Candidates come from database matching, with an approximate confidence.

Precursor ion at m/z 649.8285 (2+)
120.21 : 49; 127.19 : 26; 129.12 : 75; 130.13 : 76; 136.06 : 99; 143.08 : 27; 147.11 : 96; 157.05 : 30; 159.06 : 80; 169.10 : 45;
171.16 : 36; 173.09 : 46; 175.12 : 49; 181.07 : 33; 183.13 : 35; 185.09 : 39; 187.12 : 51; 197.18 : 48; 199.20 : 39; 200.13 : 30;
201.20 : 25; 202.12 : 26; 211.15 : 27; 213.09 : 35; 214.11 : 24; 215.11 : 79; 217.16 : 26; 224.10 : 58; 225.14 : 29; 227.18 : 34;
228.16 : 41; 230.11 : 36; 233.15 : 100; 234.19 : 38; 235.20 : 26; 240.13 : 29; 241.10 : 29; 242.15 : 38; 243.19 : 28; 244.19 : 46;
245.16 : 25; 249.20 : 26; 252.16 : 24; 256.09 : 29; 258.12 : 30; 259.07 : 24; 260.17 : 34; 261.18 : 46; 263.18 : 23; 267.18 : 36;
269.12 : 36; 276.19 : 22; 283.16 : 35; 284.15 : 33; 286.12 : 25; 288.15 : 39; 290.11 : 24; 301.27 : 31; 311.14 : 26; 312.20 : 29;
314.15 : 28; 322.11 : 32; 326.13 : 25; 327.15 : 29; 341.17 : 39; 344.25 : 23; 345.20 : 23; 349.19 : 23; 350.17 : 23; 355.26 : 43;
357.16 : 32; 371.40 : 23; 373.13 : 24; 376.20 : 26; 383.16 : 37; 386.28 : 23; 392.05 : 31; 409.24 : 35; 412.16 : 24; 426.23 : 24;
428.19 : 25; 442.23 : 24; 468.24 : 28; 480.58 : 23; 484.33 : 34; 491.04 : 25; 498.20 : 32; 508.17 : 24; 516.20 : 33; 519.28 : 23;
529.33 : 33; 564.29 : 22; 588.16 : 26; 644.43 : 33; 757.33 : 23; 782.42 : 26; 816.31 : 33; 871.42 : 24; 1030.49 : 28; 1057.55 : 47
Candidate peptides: no confident match

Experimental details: The sample analysed here came from Mus musculus. The mass spectrometer used for acquisition was Orbitrap Fusion Lumos. Fragment m/z values are accurate only to about 0.5.